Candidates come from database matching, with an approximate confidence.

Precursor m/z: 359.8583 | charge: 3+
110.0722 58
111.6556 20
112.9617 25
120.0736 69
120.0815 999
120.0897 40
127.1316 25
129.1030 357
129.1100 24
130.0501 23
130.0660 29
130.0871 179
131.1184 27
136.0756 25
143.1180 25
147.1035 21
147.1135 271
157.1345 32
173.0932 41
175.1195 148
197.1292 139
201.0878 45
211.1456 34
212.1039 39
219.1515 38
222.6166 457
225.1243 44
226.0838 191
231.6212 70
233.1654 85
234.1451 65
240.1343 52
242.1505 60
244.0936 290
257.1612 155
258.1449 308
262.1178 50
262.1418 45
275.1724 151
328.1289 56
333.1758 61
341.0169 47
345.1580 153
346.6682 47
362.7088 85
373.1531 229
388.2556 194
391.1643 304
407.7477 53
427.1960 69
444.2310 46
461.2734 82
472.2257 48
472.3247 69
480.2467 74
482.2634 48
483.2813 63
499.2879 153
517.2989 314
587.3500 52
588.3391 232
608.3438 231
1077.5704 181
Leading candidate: ENFVAEIQK
ID confidence: 0.99
Other candidates: none in contention
Mods: none; Elemental formula: C48H76N12O16; Calculated monoisotopic mass: 1076.5502 Da; Precursor error: +2.6 ppm; Intensity explained: 60%; Cleavages seen: 7 of 8; Protein: Histidine--tRNA ligase, mitochondrial (HARS2, P49590); Protein's organism: Homo sapiens; Order taken from the database: E1-N2
Matched peaks: 147.1135 -> y1 +K, 275.1724 -> y2 +Q, 388.2556 -> y3 +I, 517.2989 -> y4 +E, 588.3391 -> y5 +A, 244.0936 -> b2 +EN, 391.1643 -> b3 +F, 129.1030 -> y1-H2O, 130.0871 -> y1-NH3, 257.1612 -> y2-H2O, 258.1449 -> y2-NH3, 499.2879 -> y4-H2O, 226.0838 -> b2-H2O, 373.1531 -> b3-H2O, 472.2257 -> b4-H2O, 173.0932 -> int(AE-CO), 201.0878 -> int(AE), 242.1505 -> int(IQ), 262.1178 -> int(NF), 120.0815 -> immonium F

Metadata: Organism: Homo sapiens. The proteins were cleaved with trypsin. These are HCD spectra.